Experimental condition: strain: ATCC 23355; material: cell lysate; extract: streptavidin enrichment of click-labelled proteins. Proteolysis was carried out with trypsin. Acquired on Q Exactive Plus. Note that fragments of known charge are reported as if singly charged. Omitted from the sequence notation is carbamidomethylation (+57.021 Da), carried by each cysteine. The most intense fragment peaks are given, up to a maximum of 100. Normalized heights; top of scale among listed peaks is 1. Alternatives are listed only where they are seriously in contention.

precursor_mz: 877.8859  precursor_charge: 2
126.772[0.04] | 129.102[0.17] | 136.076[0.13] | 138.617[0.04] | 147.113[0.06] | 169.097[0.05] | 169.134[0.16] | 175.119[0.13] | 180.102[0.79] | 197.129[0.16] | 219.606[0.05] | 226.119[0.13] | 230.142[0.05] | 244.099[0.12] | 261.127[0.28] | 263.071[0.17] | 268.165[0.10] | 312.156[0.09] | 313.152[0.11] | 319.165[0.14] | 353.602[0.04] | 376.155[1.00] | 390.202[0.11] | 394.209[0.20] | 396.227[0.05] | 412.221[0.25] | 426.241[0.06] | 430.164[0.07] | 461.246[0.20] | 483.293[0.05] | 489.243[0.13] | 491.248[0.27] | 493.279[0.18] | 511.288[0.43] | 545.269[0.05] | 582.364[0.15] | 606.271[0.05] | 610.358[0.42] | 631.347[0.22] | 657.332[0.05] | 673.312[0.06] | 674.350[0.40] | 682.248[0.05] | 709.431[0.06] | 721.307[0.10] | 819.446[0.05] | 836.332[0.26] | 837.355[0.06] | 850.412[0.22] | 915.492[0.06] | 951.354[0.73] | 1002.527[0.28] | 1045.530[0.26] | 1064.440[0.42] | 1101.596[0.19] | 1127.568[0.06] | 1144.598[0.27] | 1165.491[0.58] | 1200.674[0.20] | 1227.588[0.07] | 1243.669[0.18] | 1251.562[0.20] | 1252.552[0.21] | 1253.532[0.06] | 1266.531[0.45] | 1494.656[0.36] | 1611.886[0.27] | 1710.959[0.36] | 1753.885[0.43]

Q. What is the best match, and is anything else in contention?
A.
- LM[Oxidation]DLTTLN[Deamidated]DDDTNEK (confidence 0.99)

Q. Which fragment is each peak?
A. b3 (376.16), y8 (951.35), y10 (1165.49), y11 (1266.53), y9 (1064.44), y13 (1494.66), b2 (261.13), y4 (491.25), y7 (836.33), a4 (461.25), y1-H2O (129.10), b2-CH4SO (197.13), b4 (489.24), y3 (390.20), y6 (721.31), b3-CH4SO (312.16), b6-H2O (673.31), y1 (147.11), y5 (606.27)